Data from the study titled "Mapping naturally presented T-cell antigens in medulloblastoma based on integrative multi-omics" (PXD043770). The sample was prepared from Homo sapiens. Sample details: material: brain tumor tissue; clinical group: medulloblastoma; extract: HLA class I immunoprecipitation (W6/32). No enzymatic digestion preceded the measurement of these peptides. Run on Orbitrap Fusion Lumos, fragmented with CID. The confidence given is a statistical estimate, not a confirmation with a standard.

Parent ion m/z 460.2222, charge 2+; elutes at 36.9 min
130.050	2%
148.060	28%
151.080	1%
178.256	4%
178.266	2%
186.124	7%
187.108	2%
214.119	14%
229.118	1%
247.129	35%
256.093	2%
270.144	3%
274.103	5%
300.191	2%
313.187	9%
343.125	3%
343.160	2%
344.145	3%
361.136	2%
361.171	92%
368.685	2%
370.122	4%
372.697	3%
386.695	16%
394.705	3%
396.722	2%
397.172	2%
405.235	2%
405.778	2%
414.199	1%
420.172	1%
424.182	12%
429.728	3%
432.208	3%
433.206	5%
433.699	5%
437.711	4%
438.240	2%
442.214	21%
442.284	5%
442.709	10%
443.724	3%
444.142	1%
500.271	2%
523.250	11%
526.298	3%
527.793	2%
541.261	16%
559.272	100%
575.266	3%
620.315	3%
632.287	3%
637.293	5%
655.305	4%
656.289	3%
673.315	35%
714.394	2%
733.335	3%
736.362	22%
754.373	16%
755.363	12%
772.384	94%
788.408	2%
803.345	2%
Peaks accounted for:
- y1-H2O+, 130.05
- y1+, 148.06
- int(VN-CO), 186.12
- b2+, 187.11
- int(VN), 214.12
- y2-H2O+, 229.12
- y2+, 247.13
- int(TGD-H2O), 256.09
- b3-H2O+, 270.14
- int(TGD), 274.10
- int(VNV), 313.19
- y3-H2O+, 343.16
- y3-NH3+, 344.15
- int(STGD), 361.14
- y3+, 361.17
- b6-H2O+, 541.26
- b6+, 559.27
- y5+, 575.27
- y6+, 632.29
- b7-H2O+, 655.31
- b7-NH3+, 656.29
- b7+, 673.32
- y7+, 733.34
- b8-H2O+, 754.37
- b8-NH3+, 755.36
- b8+, 772.38
- y8-NH3+, 803.35
Top hit: VSTGDVNVE (secure)
Calculated mass: 918.4294 Da; Mass error: +0.4 ppm; Cleavages seen: 6 of 8; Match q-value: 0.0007; Measured neutral mass: 918.430 Da; Stretches of unproven order: V1-S2, D5-V6